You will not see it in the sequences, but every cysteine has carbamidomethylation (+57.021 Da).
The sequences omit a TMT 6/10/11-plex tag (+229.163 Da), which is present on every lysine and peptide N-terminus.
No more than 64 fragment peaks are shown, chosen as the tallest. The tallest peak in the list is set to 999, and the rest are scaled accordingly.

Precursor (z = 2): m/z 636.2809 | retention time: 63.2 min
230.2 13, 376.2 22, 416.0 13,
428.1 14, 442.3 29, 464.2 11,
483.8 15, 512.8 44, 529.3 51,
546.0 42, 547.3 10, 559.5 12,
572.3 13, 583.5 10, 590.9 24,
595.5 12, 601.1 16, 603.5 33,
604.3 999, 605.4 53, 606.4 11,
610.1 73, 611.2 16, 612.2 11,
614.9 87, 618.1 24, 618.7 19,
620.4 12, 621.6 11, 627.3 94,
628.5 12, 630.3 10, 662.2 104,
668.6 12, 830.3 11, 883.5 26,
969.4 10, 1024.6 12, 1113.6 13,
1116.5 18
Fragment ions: y4 = 610.1; b3 +WMD = 662.2; b2-H2O = 529.3; prec-H2O++ = 627.3; y4 iso1 = 611.2
Sequence: WMDQM[Oxidation]CR, 90%
Monoisotopic mass: 1270.5460 Da
Precursor mass error: +1.0 ppm
Share of listed intensity explained: 17%
Backbone bonds with an ion: 1 of 6
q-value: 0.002
Source protein: T-complex protein 1 subunit gamma (PAPYR_254, A0ABQ8UV95)
Measured neutral mass: 1270.547 Da
Order taken from the database: W1-D3, Q4-R7

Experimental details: The origin of the sample is Paratrimastix pyriformis. Recorded for this sample: material: cells; tmt channels: differential centrifugation subcellular fractions (LOPIT). The peptides result from digestion with trypsin. Precursors were fragmented using CID; instrument: Orbitrap Fusion. Low-resolution MS/MS; allow 0.5 m/z on fragment masses.